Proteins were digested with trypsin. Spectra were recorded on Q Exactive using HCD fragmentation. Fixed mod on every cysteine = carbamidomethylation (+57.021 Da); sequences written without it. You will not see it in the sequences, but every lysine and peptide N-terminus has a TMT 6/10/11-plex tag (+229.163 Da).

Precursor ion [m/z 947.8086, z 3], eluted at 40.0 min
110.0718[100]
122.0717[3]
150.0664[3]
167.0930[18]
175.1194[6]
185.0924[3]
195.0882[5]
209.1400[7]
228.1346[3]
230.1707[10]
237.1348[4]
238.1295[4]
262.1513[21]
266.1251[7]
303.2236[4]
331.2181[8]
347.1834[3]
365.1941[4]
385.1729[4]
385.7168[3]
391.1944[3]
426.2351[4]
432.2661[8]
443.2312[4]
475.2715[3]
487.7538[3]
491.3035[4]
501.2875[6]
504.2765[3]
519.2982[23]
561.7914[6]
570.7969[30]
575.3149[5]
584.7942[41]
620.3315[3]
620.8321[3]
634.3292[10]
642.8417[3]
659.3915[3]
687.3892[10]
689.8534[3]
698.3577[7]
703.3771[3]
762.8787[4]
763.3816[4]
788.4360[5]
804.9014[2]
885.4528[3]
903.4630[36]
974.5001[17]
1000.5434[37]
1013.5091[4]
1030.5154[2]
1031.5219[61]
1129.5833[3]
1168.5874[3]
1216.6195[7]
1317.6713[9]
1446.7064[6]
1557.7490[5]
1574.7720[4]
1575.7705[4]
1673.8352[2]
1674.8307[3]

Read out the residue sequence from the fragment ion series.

The precursor is at m/z 947.8086, its charge is 3+, and its neutral mass is 2840.404 Da.

y ions in order from the C-terminus, measured from water plus a proton (19.018):
y1 175.1194: +156.1016 = R
y2 262.1513: +87.0319 = S
y3 391.1944: +129.0431 = E
y4 504.2765: +113.0821 = L/I
y5 575.3149: +71.0384 = A
y6 703.3771: +128.0622 = Q
y(n) 1000.5434: +297.1663 = a gap, left open
y(n) 1129.5833: +129.0399 = E
y(n) 1216.6195: +87.0362 = S
y(n) 1317.6713: +101.0518 = T
y(n) 1446.7064: +129.0351 = E
y(n) 1574.7720: +128.0656 = Q
y(n) 1673.8352: +99.0632 = V
From the final y ion to the whole peptide (MH+): 1167.58 = a gap, left open

b series read N-terminus first; origin at a proton (1.007):
b1 331.2181: +330.2108 = T with the terminal +229.16
b2 432.2661: +101.0480 = T
b3 519.2982: +87.0321 = S
b5 687.3892: +168.0910 = a mass that would fit A + P
b6 788.4360: +101.0468 = T
b7 903.4630: +115.0270 = D
b8 974.5001: +71.0371 = A
b9 1031.5219: +57.0218 = G
b10 1168.5874: +137.0655 = H

Partial sequence: TTS<168.0910>TDAGHVQETSE<297.1663>QALESR. L is written for L/I.

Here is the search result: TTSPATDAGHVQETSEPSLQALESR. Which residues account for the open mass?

168.0910 = PA (calculated 168.090)
297.1663 = PSL (calculated 297.169)
The peptide's calculated mass is 2840.399 Da.

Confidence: high, 99%
Interpreted peaks: y1 175.1194, y2 262.1513, y3 391.1944, y4 504.2765, y5 575.3149, y6 703.3771, y9 1000.5434, y10 1129.5833, y11 1216.6195, y12 1317.6713, y13 1446.7064, y14 1574.7720, y15 1673.8352, b1 331.2181, b2 432.2661, b3 519.2982, b5 687.3892, b6 788.4360, b7 903.4630, b8 974.5001, b9 1031.5219, b10 1168.5874, b10(2+) 584.7942, b11(2+) 634.3292, b12(2+) 698.3577, b13(2+) 762.8787, y14-NH3 1557.7490, b3-H2O 501.2875, b7-H2O 885.4528, b9-H2O 1013.5091, a1 303.2236, a3 491.3035, a5 659.3915, int GH-CO 167.0930, int SP 185.0924, int GH 195.0882, int HV-CO 209.1400, int VQ 228.1346, int HV 237.1348, int AGH 266.1251, int HVQ 365.1941, int PATD 385.1729, int PSLQ 426.2351, imm(H) 110.0718, tag ion 230.1707, b13(2+) 13C 763.3816, y14 13C 1575.7705, y15 13C 1674.8307